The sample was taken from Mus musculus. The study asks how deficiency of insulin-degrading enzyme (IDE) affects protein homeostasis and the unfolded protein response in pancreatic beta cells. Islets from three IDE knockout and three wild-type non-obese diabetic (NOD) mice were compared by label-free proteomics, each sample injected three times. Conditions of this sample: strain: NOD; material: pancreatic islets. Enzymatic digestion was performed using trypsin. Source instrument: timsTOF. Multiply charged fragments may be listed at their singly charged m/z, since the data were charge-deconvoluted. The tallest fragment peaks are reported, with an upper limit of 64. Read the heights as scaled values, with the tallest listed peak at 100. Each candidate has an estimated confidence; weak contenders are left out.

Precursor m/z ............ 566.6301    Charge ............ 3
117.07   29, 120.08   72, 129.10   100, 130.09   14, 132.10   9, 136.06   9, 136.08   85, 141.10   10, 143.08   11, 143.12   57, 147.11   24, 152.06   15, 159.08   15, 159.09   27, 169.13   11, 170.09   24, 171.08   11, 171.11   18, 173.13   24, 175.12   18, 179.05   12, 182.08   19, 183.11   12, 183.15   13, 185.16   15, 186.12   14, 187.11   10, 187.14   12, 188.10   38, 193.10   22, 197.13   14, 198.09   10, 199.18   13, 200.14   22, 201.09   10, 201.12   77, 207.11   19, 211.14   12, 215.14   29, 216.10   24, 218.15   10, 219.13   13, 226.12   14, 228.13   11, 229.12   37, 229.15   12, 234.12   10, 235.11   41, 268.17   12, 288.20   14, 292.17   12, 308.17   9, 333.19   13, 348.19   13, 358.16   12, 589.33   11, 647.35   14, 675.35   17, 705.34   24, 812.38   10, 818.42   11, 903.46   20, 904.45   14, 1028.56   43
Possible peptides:
1. [Carbamidomethyl]-SAYYKPLLSAEEAAK (confidence 40%)
Matched peaks: a1 at 117.07, y1-H2O at 129.10, y1-NH3 at 130.09, imm. Y at 136.08, y1 at 147.11, a2 at 188.10, b2-H2O at 198.09, y2-H2O at 200.14, y2-NH3 at 201.12, b2 at 216.10, y2 at 218.15, y7 at 705.34, y8 at 818.42, y10 at 1028.56